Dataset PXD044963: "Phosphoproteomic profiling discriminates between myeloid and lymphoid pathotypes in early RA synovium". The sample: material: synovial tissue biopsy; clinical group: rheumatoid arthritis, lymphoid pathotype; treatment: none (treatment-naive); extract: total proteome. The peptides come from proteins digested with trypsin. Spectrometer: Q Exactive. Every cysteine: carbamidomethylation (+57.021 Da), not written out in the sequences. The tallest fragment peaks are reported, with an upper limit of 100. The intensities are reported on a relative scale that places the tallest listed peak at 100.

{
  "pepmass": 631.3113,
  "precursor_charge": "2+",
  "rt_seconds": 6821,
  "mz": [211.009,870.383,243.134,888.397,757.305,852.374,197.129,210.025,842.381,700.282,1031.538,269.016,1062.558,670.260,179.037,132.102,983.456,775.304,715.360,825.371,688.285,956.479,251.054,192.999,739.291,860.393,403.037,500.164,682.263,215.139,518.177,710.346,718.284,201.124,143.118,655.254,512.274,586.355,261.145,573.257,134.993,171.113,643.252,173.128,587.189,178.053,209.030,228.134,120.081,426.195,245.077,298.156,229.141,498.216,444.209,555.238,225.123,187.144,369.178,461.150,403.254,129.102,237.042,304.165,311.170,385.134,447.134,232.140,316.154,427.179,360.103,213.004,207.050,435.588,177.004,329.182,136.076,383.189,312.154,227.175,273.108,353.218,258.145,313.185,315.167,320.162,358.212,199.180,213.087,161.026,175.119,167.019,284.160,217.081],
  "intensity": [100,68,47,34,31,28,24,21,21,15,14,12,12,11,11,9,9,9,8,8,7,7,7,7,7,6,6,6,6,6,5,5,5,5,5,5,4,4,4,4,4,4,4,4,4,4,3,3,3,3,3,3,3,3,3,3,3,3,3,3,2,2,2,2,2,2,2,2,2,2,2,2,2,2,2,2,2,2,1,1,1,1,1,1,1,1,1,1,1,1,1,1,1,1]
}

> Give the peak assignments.
132.102,y_1 +I
261.145,y_2 +E
171.113,b_2 +GL
228.134,b_3 +G
329.182,b_4 +T
444.209,b_5 +D
573.257,b_6 +E
688.285,b_7 +D
775.304,b_8 +S
888.397,b_9 +L
243.134,y_2-18
311.170,b_4-18
426.195,b_5-18
555.238,b_6-18
757.305,b_8-18
870.383,b_9-18
143.118,a_2
360.103,DED internal
447.134,DEDS internal
461.150,TDED internal

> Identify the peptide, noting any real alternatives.
GLGTDEDSLIEI
Estimated confidence: very high